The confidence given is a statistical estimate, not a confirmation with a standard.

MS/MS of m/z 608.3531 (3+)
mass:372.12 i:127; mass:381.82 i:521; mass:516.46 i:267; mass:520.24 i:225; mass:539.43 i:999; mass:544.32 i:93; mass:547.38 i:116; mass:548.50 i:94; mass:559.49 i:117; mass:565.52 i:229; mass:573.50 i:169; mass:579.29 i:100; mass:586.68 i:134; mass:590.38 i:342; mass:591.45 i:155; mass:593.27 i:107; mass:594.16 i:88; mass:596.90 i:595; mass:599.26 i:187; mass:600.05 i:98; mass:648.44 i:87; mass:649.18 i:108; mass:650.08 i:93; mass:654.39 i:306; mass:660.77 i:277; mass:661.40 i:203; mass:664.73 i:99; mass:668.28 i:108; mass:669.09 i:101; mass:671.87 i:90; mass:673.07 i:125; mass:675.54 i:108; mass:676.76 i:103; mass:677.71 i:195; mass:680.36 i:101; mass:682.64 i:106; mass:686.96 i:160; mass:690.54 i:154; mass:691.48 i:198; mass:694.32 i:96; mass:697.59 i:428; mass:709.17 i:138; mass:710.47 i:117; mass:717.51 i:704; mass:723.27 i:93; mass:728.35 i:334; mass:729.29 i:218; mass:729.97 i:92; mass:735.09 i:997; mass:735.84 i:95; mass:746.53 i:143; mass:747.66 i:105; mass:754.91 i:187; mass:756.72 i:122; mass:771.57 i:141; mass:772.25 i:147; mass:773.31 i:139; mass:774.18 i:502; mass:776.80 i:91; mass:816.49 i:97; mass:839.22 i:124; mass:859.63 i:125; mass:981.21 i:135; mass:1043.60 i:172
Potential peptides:
1. EFILKDLSDNKLIFK, probability 99%
PTMs: none | Formula: C86H139N19O24 | Precursor mass error: +7.4 ppm | Explained intensity: 33% | Backbone bonds with an ion: 8 of 14 | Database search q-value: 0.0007 | Observed mass: 1822.037 Da | Residues the ladder does not order: E1-F2, L4-K5, S8-D9, L12-K15
Fragment ions: {"y6++": 381.82, "y4": 520.24, "y9++": 539.43, "y10++": 596.90, "y5": 648.44, "y12++": 717.51, "b6-H2O": 728.35, "b6": 746.53, "y13++": 774.18, "b7": 859.63}

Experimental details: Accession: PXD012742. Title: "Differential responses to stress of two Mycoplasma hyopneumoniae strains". Species in the dataset: Mesomycoplasma hyopneumoniae J and Mesomycoplasma hyopneumoniae 7448. The study compares proteome responses to heat and oxidative stress between a pathogenic (7448) and a non-pathogenic (J) strain of Mycoplasma hyopneumoniae. Cultures of each strain were grown under control or stress conditions, with biological replicates each analysed twice by LC-MS/MS. Recorded for this sample: strain: 7448; treatment: control (no stress). Enzyme: trypsin. Instrument = LTQ Orbitrap Elite; fragmentation = CID. Fragment masses are of low resolution, good to about 0.5 m/z.